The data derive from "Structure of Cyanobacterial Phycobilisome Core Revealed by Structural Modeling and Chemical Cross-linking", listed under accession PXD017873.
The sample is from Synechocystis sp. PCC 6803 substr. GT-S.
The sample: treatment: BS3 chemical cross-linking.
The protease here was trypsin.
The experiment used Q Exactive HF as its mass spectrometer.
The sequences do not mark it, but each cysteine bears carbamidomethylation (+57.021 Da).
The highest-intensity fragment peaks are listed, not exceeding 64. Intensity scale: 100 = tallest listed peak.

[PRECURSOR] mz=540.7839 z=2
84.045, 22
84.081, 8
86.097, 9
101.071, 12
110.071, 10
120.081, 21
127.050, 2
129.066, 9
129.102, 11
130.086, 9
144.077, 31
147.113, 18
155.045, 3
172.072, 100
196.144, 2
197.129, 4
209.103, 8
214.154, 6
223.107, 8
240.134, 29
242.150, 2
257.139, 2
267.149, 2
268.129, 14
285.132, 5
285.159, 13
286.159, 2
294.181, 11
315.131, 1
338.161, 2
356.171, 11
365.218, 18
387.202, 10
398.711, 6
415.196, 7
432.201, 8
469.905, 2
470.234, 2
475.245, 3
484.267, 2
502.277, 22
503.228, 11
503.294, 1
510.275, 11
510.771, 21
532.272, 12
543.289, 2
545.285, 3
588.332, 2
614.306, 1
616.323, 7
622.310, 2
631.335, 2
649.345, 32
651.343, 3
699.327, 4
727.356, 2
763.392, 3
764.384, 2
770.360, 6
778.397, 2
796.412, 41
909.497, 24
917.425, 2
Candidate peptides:
- [Carbamyl]-QIFFHAFK (70%)
What each peak is: 84.045 = immonium Q-17, 84.081 = immonium K-17, 86.097 = immonium L/I, 101.071 = immonium Q, 110.071 = immonium H, 120.081 = immonium F, 129.102 = y(1)-18, 130.086 = y(1)-17, 144.077 = a(1), 147.113 = y(1), 172.072 = b(1), 209.103 = internal HA, 257.139 = internal FH-28, 268.129 = b(2)-17, 285.132 = internal FH, 285.159 = b(2), 294.181 = y(2), 356.171 = internal FHA, 365.218 = y(3), 398.711 = y(6)^2+, 415.196 = b(3)-17, 432.201 = internal FFH, 484.267 = y(4)-18, 502.277 = y(4), 532.272 = p-17^2+, 545.285 = internal IFFH, 649.345 = y(5), 699.327 = b(5)-17, 770.360 = b(6)-17, 796.412 = y(6), 909.497 = y(7), 917.425 = b(7)-17